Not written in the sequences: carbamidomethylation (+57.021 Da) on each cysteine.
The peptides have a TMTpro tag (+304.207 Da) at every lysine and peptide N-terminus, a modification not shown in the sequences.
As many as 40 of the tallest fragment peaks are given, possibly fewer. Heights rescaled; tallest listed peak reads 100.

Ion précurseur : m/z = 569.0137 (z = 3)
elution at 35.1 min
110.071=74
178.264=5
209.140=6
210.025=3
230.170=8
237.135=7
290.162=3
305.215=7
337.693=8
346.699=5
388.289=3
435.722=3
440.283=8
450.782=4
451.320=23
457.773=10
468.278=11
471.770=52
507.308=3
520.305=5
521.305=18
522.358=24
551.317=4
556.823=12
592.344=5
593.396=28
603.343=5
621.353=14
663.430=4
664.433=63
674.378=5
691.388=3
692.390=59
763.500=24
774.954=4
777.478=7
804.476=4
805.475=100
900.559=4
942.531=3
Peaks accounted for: immonium H at 110.071, internal HV-CO at 209.140, internal HV at 237.135, tag ion at 305.215, y6++ at 450.782, y1 at 451.320, b7++ at 471.770, b3 at 520.305, b8++ at 521.305, y2 at 522.358, b9++ at 556.823, b10++ at 592.344, y3 at 593.396, b4-H2O at 603.343, b4 at 621.353, y4 at 664.433, b5-H2O at 674.378, b5 at 692.390, y5 at 763.500, a6 at 777.478, b6 at 805.475, y6 at 900.559, b7 at 942.531
Proposed sequence: SGATALHVAAAK
Estimated probability: 98%
Also possible: none
Elemental formula: C63[13C]14H131N17[15N]4O21
Error: +0.8 ppm
Bonds covered: 9 of 11
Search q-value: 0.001
Neutral mass: 1704.019 Da
Residues the ladder does not order: S1-A3

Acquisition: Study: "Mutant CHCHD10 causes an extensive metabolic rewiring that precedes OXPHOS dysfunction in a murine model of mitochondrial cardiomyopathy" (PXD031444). Sample origin: Mus musculus. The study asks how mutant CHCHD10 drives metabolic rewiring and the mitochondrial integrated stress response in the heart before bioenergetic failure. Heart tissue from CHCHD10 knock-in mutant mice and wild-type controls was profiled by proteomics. The sample: material: heart. For digestion, trypsin was used. Instrument: Orbitrap Fusion Lumos; fragmentation: HCD.